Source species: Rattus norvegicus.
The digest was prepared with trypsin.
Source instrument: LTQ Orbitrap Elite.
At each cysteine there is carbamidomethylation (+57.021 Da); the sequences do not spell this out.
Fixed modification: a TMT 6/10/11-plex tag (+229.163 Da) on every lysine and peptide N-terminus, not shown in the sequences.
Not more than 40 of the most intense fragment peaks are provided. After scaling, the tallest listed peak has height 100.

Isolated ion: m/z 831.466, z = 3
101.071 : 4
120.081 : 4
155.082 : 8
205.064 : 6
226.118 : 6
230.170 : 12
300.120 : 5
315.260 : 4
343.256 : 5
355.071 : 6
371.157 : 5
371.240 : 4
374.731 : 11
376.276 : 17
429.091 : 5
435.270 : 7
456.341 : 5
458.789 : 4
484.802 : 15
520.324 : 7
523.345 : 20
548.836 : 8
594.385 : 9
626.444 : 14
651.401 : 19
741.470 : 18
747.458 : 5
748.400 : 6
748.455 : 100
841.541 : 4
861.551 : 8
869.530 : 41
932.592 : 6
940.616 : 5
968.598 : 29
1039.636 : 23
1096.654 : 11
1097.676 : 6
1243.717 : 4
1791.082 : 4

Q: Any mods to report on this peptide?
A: Yes, modified as follows: oxidation on M10.

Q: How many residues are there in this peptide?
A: 20 residues in total.

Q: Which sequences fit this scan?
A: IIGLDQVAGM[+15.9949]SETALPGAFK
Match confidence: 99%

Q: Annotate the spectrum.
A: y1+ (376.276) | y2+ (523.345) | y3+ (594.385) | y4+ (651.401) | y5+ (748.455) | y5++ (374.731) | b1+ (343.256) | b2+ (456.341) | b4+ (626.444) | b5+ (741.470) | b6+ (869.530) | b7+ (968.598) | b8+ (1039.636) | b9+ (1096.654) | a1+ (315.260) | int. PG (155.082) | int. GM[+15.9949] (205.064) | int. PGA (226.118) | imm Q (101.071) | imm F (120.081) | whole tag (230.170)

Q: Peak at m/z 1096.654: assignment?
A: m/z 1096.654 represents b9+, namely the first 9 residues (IIGLDQVAG), charge 1+.

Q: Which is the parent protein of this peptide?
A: Myosin-9 (Myh9, Q62812), residues 618 to 637.

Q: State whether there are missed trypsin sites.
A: None present.